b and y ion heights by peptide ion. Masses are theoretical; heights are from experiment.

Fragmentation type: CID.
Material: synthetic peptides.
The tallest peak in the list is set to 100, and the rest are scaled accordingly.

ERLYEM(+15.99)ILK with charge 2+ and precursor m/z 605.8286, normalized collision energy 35
```text
260.197[20] "y2"
260.662[2] "y4++"
286.151[7] "b2"
373.281[8] "y3"
399.235[3] "b3"
406.715[1] "y6++"
419.692[16] "b6++"
476.234[20] "b7++"
520.316[23] "y4"
532.776[6] "b8++"
541.307[100] "y8++"
562.298[6] "b4"
649.359[7] "y5"
691.341[35] "b5"
812.422[6] "y6"
838.376[28] "b6"
925.506[10] "y7"
951.460[59] "b7"
1064.544[55] "b8"
```

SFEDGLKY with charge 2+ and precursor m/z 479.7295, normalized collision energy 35
```text
182.081[39] "y1"
235.108[39] "b2"
298.158[2] "y5++"
310.176[25] "y2"
362.679[1] "y6++"
364.150[8] "b3"
389.193[5] "b7++"
423.260[15] "y3"
436.213[6] "y7++"
536.199[2] "b5"
595.309[29] "y5"
649.283[36] "b6"
724.351[100] "y6"
777.378[41] "b7"
```

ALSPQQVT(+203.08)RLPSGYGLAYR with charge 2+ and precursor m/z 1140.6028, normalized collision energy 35
```text
409.219[3] "y3"
522.303[3] "y4"
579.325[5] "y5"
625.330[2] "b6"
626.844[1] "y11++"
724.399[4] "b7"
742.388[4] "y6"
769.912[3] "b13++"
778.907[6] "y12++"
799.410[12] "y7"
828.441[5] "y13++"
886.442[7] "y8"
892.471[5] "y14++"
936.497[2] "b16++"
983.495[100] "y9"
1005.026[32] "y16++"
1048.542[18] "y17++"
1053.547[1] "b18++"
1096.579[51] "y10"
1105.084[7] "y18++"
1184.627[8] "b9"
1252.680[3] "y11"
1297.711[13] "b10"
1481.796[5] "b12"
1538.817[4] "b13"
1556.807[4] "y12"
1701.881[3] "b14"
1758.902[3] "b15"
1871.986[3] "b16"
1943.023[4] "b17"
```

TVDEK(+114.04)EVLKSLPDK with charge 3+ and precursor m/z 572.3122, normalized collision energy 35
```text
201.123[3] "b2"
359.193[2] "y3"
450.282[2] "y8++"
514.767[2] "b8++"
559.309[2] "y5"
635.872[3] "y10++"
678.872[1] "b11++"
700.393[6] "y11++"
757.907[100] "y12++"
807.441[3] "y13++"
```

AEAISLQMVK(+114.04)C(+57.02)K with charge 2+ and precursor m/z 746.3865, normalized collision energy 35
```text
272.124[90] "b3"
307.143[20] "y2"
385.208[16] "b4"
454.228[26] "y6++"
472.240[21] "b5"
510.770[7] "y7++"
549.281[77] "y3"
554.286[28] "y8++"
585.324[9] "b6"
593.318[4] "b10++"
610.828[18] "y9++"
646.347[53] "y10++"
648.350[48] "y4"
673.334[4] "b11++"
710.868[9] "y11++"
713.383[31] "b7"
779.390[57] "y5"
844.423[16] "b8"
907.449[59] "y6"
943.492[26] "b9"
1020.533[38] "y7"
1107.565[100] "y8"
1185.630[23] "b10"
1220.649[67] "y9"
1291.686[4] "y10"
1345.660[12] "b11"
```

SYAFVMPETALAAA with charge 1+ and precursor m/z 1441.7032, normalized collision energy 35
```text
699.317[3] "b6"
743.393[24] "y8"
874.434[7] "y9"
1026.460[5] "b9"
1097.497[17] "b10"
1120.571[2] "y11"
1191.608[1] "y12"
1210.581[35] "b11"
1281.618[63] "b12"
1352.656[100] "b13"
1354.671[1] "y13"
```

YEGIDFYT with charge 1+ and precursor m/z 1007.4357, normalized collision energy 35
```text
293.113[1] "b2"
350.135[4] "b3"
463.219[3] "b4"
545.224[3] "y4"
578.246[14] "b5"
658.308[7] "y5"
715.330[7] "y6"
725.314[39] "b6"
844.372[1] "y7"
888.377[100] "b7"
```

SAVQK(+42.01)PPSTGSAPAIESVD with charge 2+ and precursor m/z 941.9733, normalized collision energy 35
```text
320.145[1] "y3"
386.203[3] "b4"
449.188[4] "y4"
556.309[56] "b5"
562.272[2] "y5"
653.362[3] "b6"
717.883[5] "b15++"
730.362[44] "y7"
750.414[1] "b7"
782.404[6] "b16++"
801.399[9] "y8"
813.404[1] "y16++"
825.920[3] "b17++"
837.446[8] "b8"
875.455[7] "b18++"
888.431[4] "y9"
995.516[2] "b10"
1046.500[7] "y11"
1082.548[8] "b11"
1153.585[47] "b12"
1230.585[3] "y13"
1321.675[4] "b14"
1327.638[100] "y14"
1434.759[12] "b15"
1497.743[9] "y15"
1563.801[6] "b16"
1625.802[2] "y16"
```

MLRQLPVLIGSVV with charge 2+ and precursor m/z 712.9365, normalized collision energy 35
```text
361.208[15] "y4"
401.233[4] "b3"
474.292[19] "y5"
476.294[15] "b8++"
532.836[48] "b9++"
561.347[37] "b10++"
587.376[30] "y6"
590.874[15] "y11++"
604.863[52] "b11++"
642.376[52] "b5"
647.416[11] "y12++"
654.397[100] "b12++"
783.497[41] "y8"
838.497[33] "b7"
951.581[44] "b8"
1064.665[96] "b9"
1121.686[7] "b10"
1208.718[11] "b11"
```

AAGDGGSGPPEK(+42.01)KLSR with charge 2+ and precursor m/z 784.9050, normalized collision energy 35
```text
262.151[5] "y2"
315.130[2] "b4"
375.235[7] "y3"
498.795[15] "y8++"
503.330[11] "y4"
516.205[2] "b7"
527.306[10] "y9++"
570.822[10] "y10++"
573.226[4] "b8"
597.791[1] "b13++"
599.333[9] "y11++"
627.844[100] "y12++"
670.279[1] "b9"
673.436[17] "y5"
685.357[7] "y13++"
713.868[31] "y14++"
749.386[10] "y15++"
767.332[21] "b10"
802.478[4] "y6"
896.374[4] "b11"
899.531[14] "y7"
996.584[52] "y8"
1053.605[38] "y9"
1066.480[3] "b12"
1140.637[9] "y10"
1194.575[3] "b13"
1197.659[4] "y11"
1254.680[6] "y12"
1307.659[6] "b14"
1394.691[3] "b15"
```

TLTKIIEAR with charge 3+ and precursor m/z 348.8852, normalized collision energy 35
```text
188.103[3] "y3++"
215.139[11] "b2"
244.645[6] "y4++"
246.156[4] "y2"
335.729[2] "b6++"
375.199[6] "y3"
415.758[100] "y7++"
472.300[7] "y8++"
488.283[2] "y4"
557.366[1] "b5"
601.367[4] "y5"
```

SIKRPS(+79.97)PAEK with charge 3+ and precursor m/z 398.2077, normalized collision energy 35
```text
147.113[10] "y1"
174.100[5] "y3++"
201.123[17] "b2"
222.626[2] "y4++"
243.163[3] "b4++"
276.155[4] "y2"
306.125[2] "y5++"
329.218[1] "b3"
347.193[2] "y3"
354.652[6] "y6++"
375.189[18] "b6++"
423.715[6] "b7++"
432.702[7] "y7++"
444.245[39] "y4"
459.234[3] "b8++"
485.319[6] "b4"
496.750[100] "y8++"
523.755[36] "b9++"
553.292[3] "y9++"
611.244[1] "y5"
708.296[4] "y6"
749.371[3] "b6"
846.423[8] "b7"
864.398[1] "y7"
```

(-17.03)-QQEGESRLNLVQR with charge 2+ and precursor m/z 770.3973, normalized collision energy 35
```text
240.098[5] "b2"
303.178[6] "y2"
369.140[3] "b3"
402.246[8] "y3"
426.162[3] "b4"
449.783[2] "y7++"
493.299[100] "y8++"
515.330[8] "y4"
555.205[2] "b5"
557.820[1] "y9++"
569.778[8] "b10++"
586.331[81] "y10++"
629.373[18] "y5"
642.237[3] "b6"
650.852[5] "y11++"
683.341[3] "b12++"
742.457[28] "y6"
798.338[9] "b7"
911.422[5] "b8"
1025.465[13] "b9"
1138.549[18] "b10"
1237.617[22] "b11"
1365.676[22] "b12"
```